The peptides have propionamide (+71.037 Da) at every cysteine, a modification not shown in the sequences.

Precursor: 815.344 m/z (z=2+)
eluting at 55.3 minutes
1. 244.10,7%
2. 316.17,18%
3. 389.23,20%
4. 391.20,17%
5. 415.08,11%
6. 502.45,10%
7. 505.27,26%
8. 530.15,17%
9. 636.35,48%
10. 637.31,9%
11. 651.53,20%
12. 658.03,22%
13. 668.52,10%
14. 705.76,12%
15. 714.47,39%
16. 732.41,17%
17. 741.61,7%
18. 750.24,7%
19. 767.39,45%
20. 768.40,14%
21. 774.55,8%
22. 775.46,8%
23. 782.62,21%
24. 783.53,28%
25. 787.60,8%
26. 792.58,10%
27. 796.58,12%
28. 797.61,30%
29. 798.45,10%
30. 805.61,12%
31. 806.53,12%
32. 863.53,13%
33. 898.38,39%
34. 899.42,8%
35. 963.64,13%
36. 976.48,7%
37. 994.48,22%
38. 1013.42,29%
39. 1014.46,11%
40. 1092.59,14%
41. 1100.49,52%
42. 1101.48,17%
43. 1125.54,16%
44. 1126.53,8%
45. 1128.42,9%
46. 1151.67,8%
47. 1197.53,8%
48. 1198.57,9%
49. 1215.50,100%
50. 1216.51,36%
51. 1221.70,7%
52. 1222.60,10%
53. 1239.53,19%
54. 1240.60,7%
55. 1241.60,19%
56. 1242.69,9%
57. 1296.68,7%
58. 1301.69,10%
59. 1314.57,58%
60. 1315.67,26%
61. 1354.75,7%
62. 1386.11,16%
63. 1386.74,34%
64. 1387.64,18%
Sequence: MAIVDSDMMMNM(+15.99)PK
Confidence: firm
Formula: C65H112N16O22S5; Share of listed intensity explained: 68%; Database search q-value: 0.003; Protein: Aldehyde-alcohol dehydrogenase (adhE1, Q184F6); Protein positions: 635-648; Protein's organism: Clostridioides difficile; Precursor neutral mass: 1628.673 Da; Stretches of unproven order: M1-A2, P13-K14
Annotated peaks:
244.10  y2
391.20  y3
505.27  y4
636.35  y5
767.39  y6
898.38  y7
1013.42  y8
1100.49  y9
1215.50  y10
1314.57  y11
658.03  y11++
714.47  y12++
316.17  b3
732.41  b7
863.53  b8
994.48  b9
1125.54  b10
1239.53  b11
1386.74  b12
1197.53  y10-H2O
1296.68  y11-H2O
976.48  b9-H2O
1221.70  b11-H2O
1222.60  b11-NH3
637.31  y5 isotope
768.40  y6 isotope
899.42  y7 isotope
1014.46  y8 isotope
1101.48  y9 isotope
1126.53  b10 isotope
1216.51  y10 isotope
1240.60  b11 isotope
1315.67  y11 isotope
1387.64  b12 isotope

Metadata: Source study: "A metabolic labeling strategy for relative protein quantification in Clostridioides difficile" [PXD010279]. The specimen is from Clostridioides difficile 630. The sample: strain: 630Δerm; material: cells; extract: cytosolic protein fraction; medium: brain heart infusion (BHI) complex medium; time: late exponential phase; internal standard: 15N-labelled cells grown on 15N-CDCM. The protein sample was treated with trypsin for digestion. Instrument = LTQ Orbitrap Velos; fragmentation = CID. Fragment masses are of low resolution, good to about 0.5 m/z.